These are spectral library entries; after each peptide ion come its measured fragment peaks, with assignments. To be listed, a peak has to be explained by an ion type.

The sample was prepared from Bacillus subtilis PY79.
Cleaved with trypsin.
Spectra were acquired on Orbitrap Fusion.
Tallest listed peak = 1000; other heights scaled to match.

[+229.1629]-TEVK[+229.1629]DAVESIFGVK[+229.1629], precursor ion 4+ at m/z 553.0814
mass:1399.788 | y:1000 | annotation:b9-H2O
mass:1417.798 | y:885 | annotation:b9
mass:1330.770 | y:809 | annotation:b8
mass:1031.618 | y:698 | annotation:b5
mass:1102.654 | y:693 | annotation:b6
mass:532.367 | y:554 | annotation:y3
mass:1201.723 | y:545 | annotation:b7
mass:376.277 | y:497 | annotation:y1
mass:679.436 | y:368 | annotation:y4
mass:120.081 | y:308 | annotation:immonium F
mass:1389.803 | y:235 | annotation:a9
mass:230.171 | y:203 | annotation:cleaved tag
mass:475.345 | y:177 | annotation:y2
mass:1173.728 | y:134 | annotation:a7
mass:1502.889 | y:129 | annotation:a10
mass:1302.772 | y:112 | annotation:a8
mass:1512.873 | y:99 | annotation:b10-H2O
mass:1530.883 | y:84 | annotation:b10
mass:916.589 | y:78 | annotation:b4
mass:460.262 | y:43 | annotation:b2
mass:1074.658 | y:33 | annotation:a6
mass:205.098 | y:30 | annotation:internal-FG
mass:1734.976 | y:27 | annotation:b12
mass:898.578 | y:24 | annotation:b4-H2O
mass:559.332 | y:23 | annotation:b3
mass:102.055 | y:21 | annotation:immonium E
mass:1677.949 | y:21 | annotation:b11
ID confidence: very strong, 99%